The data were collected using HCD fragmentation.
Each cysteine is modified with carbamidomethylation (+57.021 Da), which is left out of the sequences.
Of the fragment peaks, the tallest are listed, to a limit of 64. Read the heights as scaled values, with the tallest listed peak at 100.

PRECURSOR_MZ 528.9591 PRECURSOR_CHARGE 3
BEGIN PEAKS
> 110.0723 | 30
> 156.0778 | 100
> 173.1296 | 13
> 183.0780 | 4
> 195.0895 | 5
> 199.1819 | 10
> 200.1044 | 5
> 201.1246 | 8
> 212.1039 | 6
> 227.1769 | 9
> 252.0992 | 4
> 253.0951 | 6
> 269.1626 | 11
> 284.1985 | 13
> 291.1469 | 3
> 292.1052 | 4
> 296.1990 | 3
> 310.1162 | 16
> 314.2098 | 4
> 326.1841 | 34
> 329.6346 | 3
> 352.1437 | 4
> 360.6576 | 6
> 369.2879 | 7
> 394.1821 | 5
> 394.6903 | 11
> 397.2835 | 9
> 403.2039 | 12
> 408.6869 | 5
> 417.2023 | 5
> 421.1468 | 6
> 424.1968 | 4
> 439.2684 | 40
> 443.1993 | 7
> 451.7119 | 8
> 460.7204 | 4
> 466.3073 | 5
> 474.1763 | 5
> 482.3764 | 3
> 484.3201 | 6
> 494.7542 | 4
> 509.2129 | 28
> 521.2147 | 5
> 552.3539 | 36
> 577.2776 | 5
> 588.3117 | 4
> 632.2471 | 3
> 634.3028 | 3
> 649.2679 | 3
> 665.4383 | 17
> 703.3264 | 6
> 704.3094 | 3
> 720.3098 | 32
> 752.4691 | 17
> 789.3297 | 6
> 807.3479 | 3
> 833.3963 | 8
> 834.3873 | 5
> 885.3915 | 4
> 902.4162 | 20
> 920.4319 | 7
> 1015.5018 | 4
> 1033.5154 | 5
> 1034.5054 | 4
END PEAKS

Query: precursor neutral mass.
The value is 1583.855 Da, the product of (m/z − 1.00728) and 3.

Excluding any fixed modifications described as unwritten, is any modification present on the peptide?
No, none to report.

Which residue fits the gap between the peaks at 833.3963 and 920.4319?
A difference of 87.0356 is observed; it matches serine (S), residue mass 87.0320.

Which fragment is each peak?
- 156.0778: y1
- 269.1626: y2
- 326.1841: y3
- 439.2684: y4
- 552.3539: y5
- 665.4383: y6
- 752.4691: y7
- 200.1044: b2
- 394.1821: b4
- 509.2129: b5
- 720.3098: b7
- 360.6576: b7²⁺
- 833.3963: b8
- 417.2023: b8²⁺
- 920.4319: b9
- 460.7204: b9²⁺
- 1033.5154: b10
- 183.0780: b2-NH3
- 352.1437: b7-NH3²⁺
- 408.6869: b8-NH3²⁺
- 902.4162: b9-H2O
- 451.7119: b9-H2O²⁺
- 1015.5018: b10-H2O
- 173.1296: LS-CO internal
- 195.0895: GH internal
- 199.1819: LL-CO internal
- 201.1246: LS internal
- 212.1039: PN internal
- 227.1769: LL internal
- 253.0951: HD internal
- 284.1985: LLG internal
- 296.1990: LSL-H2O internal
- 310.1162: GHD internal
- 314.2098: LSL internal
- 397.2835: LLLG internal
- 110.0723: H immonium

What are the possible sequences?
AQGHDPNLSLLLGIH, near certain, 99%

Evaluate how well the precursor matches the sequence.
Calculated m/z 528.9546 implies an error of +8.5 ppm.

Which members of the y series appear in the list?
y1, y2, y3, y4, y5, y6 and y7.

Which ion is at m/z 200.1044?
Peak m/z 200.1044 -> b2: the first 2 residues (AQ), charge 1+.

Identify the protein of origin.
Centrosomal protein of 85 kDa (CEP85, Q6P2H3), residues 695 to 709.